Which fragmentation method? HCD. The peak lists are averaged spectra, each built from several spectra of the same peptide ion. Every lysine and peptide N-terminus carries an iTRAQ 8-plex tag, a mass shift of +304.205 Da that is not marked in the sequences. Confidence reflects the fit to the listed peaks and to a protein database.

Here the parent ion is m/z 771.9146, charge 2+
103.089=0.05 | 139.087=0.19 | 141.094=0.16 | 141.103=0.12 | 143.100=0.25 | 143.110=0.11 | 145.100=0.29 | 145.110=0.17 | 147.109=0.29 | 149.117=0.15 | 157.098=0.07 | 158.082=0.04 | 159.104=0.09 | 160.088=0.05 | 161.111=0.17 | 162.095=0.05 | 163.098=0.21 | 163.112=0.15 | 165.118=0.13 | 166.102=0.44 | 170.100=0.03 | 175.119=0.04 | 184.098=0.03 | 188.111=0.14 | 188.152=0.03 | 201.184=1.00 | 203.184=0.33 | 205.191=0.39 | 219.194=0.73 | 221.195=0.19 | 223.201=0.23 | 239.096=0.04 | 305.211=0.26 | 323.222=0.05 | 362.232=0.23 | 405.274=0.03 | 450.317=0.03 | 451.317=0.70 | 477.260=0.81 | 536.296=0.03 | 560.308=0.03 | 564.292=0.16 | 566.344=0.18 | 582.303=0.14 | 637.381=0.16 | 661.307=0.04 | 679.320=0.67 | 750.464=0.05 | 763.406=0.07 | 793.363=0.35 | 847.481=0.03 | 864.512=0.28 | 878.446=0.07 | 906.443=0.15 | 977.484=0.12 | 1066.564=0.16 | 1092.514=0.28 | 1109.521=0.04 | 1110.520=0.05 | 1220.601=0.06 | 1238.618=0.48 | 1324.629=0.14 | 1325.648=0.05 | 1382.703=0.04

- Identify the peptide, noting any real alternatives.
  GDSN[+0.9840]NLADK, probability 99%

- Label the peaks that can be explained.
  {"451.317": "y1", "566.344": "y2", "637.381": "y3", "750.464": "y4", "864.512": "y5", "1066.564": "y7", "362.232": "b1", "477.260": "b2", "564.292": "b3", "679.320": "b4", "793.363": "b5", "906.443": "b6", "977.484": "b7", "1092.514": "b8", "847.481": "y5-NH3", "661.307": "b4-H2O", "536.296": "a3", "878.446": "a6", "763.406": "parent-NH3++", "305.211": "cleaved tag"}